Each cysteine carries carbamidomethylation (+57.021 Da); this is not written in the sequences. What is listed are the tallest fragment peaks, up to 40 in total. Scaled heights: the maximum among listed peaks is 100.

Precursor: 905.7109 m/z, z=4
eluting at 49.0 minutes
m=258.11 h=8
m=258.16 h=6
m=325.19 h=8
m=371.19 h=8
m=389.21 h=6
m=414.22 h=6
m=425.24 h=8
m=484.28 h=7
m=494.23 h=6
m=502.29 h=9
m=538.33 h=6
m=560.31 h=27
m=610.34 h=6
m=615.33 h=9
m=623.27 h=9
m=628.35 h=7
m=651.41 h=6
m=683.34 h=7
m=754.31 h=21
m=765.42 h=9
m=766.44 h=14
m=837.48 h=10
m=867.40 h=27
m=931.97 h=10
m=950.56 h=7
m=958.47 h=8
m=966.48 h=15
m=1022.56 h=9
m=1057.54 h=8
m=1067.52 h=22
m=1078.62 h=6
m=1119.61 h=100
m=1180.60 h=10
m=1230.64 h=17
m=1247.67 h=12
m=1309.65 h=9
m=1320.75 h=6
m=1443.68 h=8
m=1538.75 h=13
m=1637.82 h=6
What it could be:
#1 WVQTLSDQVQEELLSPQVTQELTVLMEDTMK isolated at M+1, almost certain, 99%
Mods: none | Formula: C157H256N38O55S2 | Monoisotopic mass: 3617.7845 Da | Backbone bonds with an ion: 16 of 30 | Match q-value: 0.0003 | Measured neutral mass: 3618.814 Da (M+1 peak)
Fragment annotation:
m=258.11 h=8 = ?
m=258.16 h=6 = a2
m=325.19 h=8 = internal PQV
m=371.19 h=8 = internal QEL
m=389.21 h=6 = ?
m=414.22 h=6 = b3
m=425.24 h=8 = ?
m=484.28 h=7 = ?
m=494.23 h=6 = y4
m=502.29 h=9 = ?
m=538.33 h=6 = ?
m=560.31 h=27 = ?
m=610.34 h=6 = b5-H2O
m=615.33 h=9 = ?
m=623.27 h=9 = y5
m=628.35 h=7 = b5
m=651.41 h=6 = ?
m=683.34 h=7 = internal PQVTQE
m=754.31 h=21 = y6
m=765.42 h=9 = ?
m=766.44 h=14 = ?
m=837.48 h=10 = ?
m=867.40 h=27 = y7
m=931.97 h=10 = y16^2
m=950.56 h=7 = ?
m=958.47 h=8 = b8
m=966.48 h=15 = y8
m=1022.56 h=9 = ?
m=1057.54 h=8 = b9
m=1067.52 h=22 = y9
m=1078.62 h=6 = ?
m=1119.61 h=100 = ?
m=1180.60 h=10 = y10
m=1230.64 h=17 = ?
m=1247.67 h=12 = ?
m=1309.65 h=9 = y11
m=1320.75 h=6 = ?
m=1443.68 h=8 = b12
m=1538.75 h=13 = y13
m=1637.82 h=6 = y14

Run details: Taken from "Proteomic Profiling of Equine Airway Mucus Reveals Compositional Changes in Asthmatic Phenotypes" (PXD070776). The biological source of the sample is Equus caballus. Sample conditions: material: airway mucus from bronchoalveolar lavage fluid; extract: Alcian Blue precipitated mucus pellet, FASP tryptic digest. The protease used was trypsin. Tandem mass spectra were obtained on Q Exactive HF by means of HCD fragmentation.